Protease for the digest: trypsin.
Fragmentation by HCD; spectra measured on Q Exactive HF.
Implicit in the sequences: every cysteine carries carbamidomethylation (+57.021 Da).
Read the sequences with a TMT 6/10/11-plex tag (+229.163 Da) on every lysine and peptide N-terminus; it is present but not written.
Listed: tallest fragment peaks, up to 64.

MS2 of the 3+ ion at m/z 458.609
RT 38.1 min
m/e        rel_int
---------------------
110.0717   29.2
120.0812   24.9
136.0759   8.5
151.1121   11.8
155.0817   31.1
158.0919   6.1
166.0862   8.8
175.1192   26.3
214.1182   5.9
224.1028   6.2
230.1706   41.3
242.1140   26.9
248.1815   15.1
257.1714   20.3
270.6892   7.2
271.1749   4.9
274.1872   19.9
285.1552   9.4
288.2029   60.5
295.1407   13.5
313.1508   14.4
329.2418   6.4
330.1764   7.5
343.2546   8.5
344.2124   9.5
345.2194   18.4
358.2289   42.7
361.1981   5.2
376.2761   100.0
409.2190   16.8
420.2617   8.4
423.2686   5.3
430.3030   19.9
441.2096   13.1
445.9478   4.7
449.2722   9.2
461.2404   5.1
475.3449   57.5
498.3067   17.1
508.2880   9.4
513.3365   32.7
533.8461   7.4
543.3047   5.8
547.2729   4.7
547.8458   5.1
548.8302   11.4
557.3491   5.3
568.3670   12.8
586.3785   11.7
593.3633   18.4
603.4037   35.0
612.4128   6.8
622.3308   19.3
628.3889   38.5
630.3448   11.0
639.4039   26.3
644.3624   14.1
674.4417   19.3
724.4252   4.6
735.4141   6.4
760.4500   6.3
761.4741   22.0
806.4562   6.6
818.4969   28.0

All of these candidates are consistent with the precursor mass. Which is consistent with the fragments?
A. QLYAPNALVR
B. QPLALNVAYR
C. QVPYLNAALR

The answer is B. b and y ions that find a matching peak: 3 for A, 9 for B and 3 for C.

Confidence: almost certain
Marked peaks: y1+ = 175.1192; y3+ = 409.2190; y4+ = 508.2880; y5+ = 622.3308; y6+ = 735.4141; y7+ = 806.4562; b1+ = 358.2289; b3+ = 568.3670; b4+ = 639.4039; y1-NH3+ = 158.0919; Imm-Y = 136.0759; cleaved tag = 230.1706